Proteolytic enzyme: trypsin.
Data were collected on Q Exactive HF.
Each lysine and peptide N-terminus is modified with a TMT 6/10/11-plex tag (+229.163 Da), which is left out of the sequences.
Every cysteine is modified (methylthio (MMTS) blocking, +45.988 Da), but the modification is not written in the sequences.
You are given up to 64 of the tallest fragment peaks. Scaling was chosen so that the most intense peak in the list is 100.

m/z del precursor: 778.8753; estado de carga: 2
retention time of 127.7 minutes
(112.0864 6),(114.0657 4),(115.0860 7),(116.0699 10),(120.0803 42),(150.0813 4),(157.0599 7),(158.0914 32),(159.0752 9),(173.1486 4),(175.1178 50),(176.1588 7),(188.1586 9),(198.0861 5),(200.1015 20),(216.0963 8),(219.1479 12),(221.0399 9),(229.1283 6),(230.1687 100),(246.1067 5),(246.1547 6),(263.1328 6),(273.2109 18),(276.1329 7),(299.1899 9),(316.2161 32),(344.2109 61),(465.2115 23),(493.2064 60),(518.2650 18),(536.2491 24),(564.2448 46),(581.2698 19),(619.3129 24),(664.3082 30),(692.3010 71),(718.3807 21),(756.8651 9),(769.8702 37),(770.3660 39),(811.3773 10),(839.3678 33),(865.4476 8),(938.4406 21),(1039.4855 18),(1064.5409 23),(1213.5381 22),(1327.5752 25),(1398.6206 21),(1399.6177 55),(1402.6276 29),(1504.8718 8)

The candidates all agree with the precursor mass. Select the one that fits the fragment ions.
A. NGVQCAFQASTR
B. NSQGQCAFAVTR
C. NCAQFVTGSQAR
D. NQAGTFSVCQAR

Select C (NCAQFVTGSQAR).

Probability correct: 0.99
Fragment assignments: {"y1+": 175.1178, "y2+": 246.1547, "y5+": 518.2650, "y6+": 619.3129, "y7+": 718.3807, "y8+": 865.4476, "y10+": 1064.5409, "y11+": 1213.5381, "b1+": 344.2109, "b2+": 493.2064, "b3+": 564.2448, "b4+": 692.3010, "b5+": 839.3678, "b6+": 938.4406, "b7+": 1039.4855, "y1-NH3+": 158.0914, "y2-NH3+": 229.1283, "a1+": 316.2161, "a2+": 465.2115, "a3+": 536.2491, "a4+": 664.3082, "a5+": 811.3773, "prec-H2O++": 769.8702, "prec-NH3++": 770.3660, "int TG": 159.0752, "int SQ-H2O": 198.0861, "int AQ": 200.1015, "int SQ": 216.0963, "int CA": 221.0399, "int TGS": 246.1067, "int QF": 276.1329, "Imm-R-NH3": 112.0864, "Imm-F": 120.0803, "cleaved tag": 230.1687}